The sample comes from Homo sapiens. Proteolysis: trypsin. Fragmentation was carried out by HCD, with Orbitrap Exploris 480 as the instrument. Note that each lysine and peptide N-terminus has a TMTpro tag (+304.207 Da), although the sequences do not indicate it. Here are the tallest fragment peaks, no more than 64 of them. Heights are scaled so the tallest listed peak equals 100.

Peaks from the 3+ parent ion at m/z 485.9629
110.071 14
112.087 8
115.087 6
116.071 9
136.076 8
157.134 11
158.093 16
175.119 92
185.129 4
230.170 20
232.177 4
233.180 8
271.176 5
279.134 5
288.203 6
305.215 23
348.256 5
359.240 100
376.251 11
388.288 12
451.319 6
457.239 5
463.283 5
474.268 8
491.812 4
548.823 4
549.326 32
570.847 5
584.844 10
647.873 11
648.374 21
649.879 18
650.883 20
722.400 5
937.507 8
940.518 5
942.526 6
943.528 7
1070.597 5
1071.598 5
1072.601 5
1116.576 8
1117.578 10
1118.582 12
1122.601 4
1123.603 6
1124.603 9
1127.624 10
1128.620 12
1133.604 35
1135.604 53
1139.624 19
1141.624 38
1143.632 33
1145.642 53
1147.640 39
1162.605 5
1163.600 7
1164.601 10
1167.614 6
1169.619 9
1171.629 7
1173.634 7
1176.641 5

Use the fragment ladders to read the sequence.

Taking the precursor at m/z 485.9629 with its charge of 3+, we get a neutral mass of 1454.867 Da.

y ladder (C-terminus first), start = water + proton (19.018):
y1 175.119: +156.101 = R
y2 288.203: +113.084 = L/I
y3 359.240: +71.037 = A
y4 474.268: +115.028 = D
Delta mass, final y ion to intact peptide (MH+): 981.61 = a gap of unknown composition

Take a proton (1.007) as the start and read the b series from the N-terminus:
b1 376.251: +375.244 = A with the terminal +304.21
b2 463.283: +87.032 = S

Across the two ladders, b 463.283 to the complement of y 474.268: 519.33 = possibly K(+304.21) + S

Sequence with mass gaps: AS[gap 519.33]DALR. I and L are not distinguished.

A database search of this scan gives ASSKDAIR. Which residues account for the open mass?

Gap 519.33 -> SK(tmtpro) (519.334)
The whole peptide comes to 1454.870 Da, against 1454.867 measured.

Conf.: confident, 99%
Fragment annotation: Imm-R-NH3 = 112.087; y1-NH3 = 158.093; y1 = 175.119; y2-NH3 = 271.176; y2 = 288.203; intact tag = 305.215; a1 = 348.256; y3 = 359.240; b1 = 376.251; y4-NH3 = 457.239; b2 = 463.283; y4 = 474.268; b4(2+) = 491.812; b5(2+) = 549.326; b6(2+) = 584.844; int SSKD = 722.400